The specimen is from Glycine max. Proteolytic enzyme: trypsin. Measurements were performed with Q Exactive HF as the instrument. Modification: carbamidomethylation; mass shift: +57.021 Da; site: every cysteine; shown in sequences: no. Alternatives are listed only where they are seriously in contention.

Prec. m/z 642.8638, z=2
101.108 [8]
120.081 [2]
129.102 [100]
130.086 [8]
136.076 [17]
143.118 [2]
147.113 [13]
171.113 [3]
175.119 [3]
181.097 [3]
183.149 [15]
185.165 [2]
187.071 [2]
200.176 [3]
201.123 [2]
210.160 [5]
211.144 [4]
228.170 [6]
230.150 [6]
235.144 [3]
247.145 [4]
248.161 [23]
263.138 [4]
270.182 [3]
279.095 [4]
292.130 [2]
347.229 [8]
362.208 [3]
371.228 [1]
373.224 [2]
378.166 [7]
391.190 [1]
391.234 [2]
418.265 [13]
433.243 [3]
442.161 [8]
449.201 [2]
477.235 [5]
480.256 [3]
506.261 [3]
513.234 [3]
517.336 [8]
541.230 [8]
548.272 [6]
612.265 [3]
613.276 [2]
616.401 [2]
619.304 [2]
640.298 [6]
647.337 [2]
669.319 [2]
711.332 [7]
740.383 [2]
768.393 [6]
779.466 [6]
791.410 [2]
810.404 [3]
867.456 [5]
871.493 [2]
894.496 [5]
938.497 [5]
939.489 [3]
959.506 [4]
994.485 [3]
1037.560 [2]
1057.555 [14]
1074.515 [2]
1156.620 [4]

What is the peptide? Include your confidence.
KVYDYVVAVTK
Estimated confidence: 0.99

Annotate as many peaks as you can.
y1 147.113 | y2 248.161 | y3 347.229 | y4 418.265 | y5 517.336 | y6 616.401 | y7 779.466 | y8 894.496 | y9 1057.555 | y10 1156.620 | b2 228.170 | b3 391.234 | b4 506.261 | b5 669.319 | b6 768.393 | b7 867.456 | b8 938.497 | b9 1037.560 | y1-H2O 129.102 | y1-NH3 130.086 | y2-H2O 230.150 | b2-H2O 210.160 | b2-NH3 211.144 | b3-H2O 373.224 | a1 101.108 | a2 200.176 | VA-CO internal 143.118 | VA internal 171.113 | VT internal 201.123 | VY-CO internal 235.144 | VY internal 263.138 | VVA internal 270.182 | YD internal 279.095 | YVV internal 362.208 | VAVT internal 371.228 | VYD internal 378.166 | YVVA internal 433.243 | YDY internal 442.161 | DYVV internal 477.235 | VYDY internal 541.230 | immonium Y 136.076

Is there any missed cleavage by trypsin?
Yes, 1; the enzyme did not cut after K1.